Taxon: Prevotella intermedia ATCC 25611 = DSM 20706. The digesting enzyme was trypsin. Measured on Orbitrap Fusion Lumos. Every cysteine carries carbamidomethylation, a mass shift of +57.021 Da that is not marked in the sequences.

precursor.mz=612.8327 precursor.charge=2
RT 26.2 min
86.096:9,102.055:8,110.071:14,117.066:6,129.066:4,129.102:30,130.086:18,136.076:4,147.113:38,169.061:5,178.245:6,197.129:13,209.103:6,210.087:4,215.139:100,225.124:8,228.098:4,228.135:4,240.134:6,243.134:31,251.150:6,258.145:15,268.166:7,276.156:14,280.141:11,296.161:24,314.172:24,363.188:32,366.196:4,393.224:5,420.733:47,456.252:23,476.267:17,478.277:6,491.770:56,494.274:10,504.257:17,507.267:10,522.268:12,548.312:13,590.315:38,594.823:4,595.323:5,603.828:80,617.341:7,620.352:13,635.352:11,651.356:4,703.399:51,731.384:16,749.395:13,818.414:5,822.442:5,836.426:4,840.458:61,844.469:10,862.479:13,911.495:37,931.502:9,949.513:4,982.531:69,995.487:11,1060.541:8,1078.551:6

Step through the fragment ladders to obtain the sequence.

The precursor is at m/z 612.8327, its charge is 2+, and its neutral mass is 1223.651 Da.

y ions read from the C-terminal end; the starting point is water plus a proton (19.018):
y1 147.113: +128.095 = K
y2 276.156: +129.043 = E
y3 363.188: +87.032 = S
y4 476.267: +113.079 = L/I
y5 590.315: +114.048 = N
y6 703.399: +113.084 = L/I
y7 840.458: +137.059 = H
y8 911.495: +71.037 = A
y9 982.531: +71.036 = A
The whole peptide (MH+) lies 242.13 above the last y ion, matching a gap that could be E + L/I, or K + N

b-ion ladder, read starting at the N-terminus, from a single proton (1.007):
b2 243.134: +242.127 = a gap that could be E + L/I, or K + N
b3 314.172: +71.038 = A
b5 522.268: +208.096 = a gap that could be A + H
b6 635.352: +113.084 = L/I
b7 749.395: +114.043 = N
b8 862.479: +113.084 = L/I
b9 949.513: +87.034 = S
b10 1078.551: +129.038 = E
Whole peptide (MH+, less water) minus the last b ion: 128.10 = K

From these steps alone: [gap 242.127]AAHLNLSEK. Mass does not tell L from I, so L stands for either.

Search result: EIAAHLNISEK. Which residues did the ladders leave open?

242.127 Da is EI, whose residues add up to 242.127.
Calculated mass 1223.651 Da; observed 1223.651 Da.

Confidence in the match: secure, 99%
Fragment ions: {"86.096": "imm. L/I", "102.055": "a1", "110.071": "imm. H", "129.102": "y1-H2O", "130.086": "y1-NH3", "147.113": "y1", "209.103": "internal-AH", "215.139": "a2", "225.124": "b2-H2O", "228.135": "internal-LN", "243.134": "b2", "251.150": "internal-HL", "258.145": "y2-H2O", "276.156": "y2", "280.141": "internal-AAH", "296.161": "b3-H2O", "314.172": "b3", "363.188": "y3", "366.196": "b7-H2O^2", "393.224": "internal-IAAH", "420.733": "y7^2", "456.252": "y8^2", "476.267": "y4", "478.277": "internal-HLNI", "491.770": "y9^2", "494.274": "a5", "504.257": "b5-H2O", "522.268": "b5", "548.312": "y10^2", "590.315": "y5", "603.828": "p-H2O^2", "617.341": "b6-H2O", "635.352": "b6", "703.399": "y6", "731.384": "b7-H2O", "749.395": "b7", "822.442": "y7-H2O", "840.458": "y7", "844.469": "b8-H2O", "862.479": "b8", "911.495": "y8", "931.502": "b9-H2O", "949.513": "b9", "982.531": "y9", "1060.541": "b10-H2O", "1078.551": "b10"}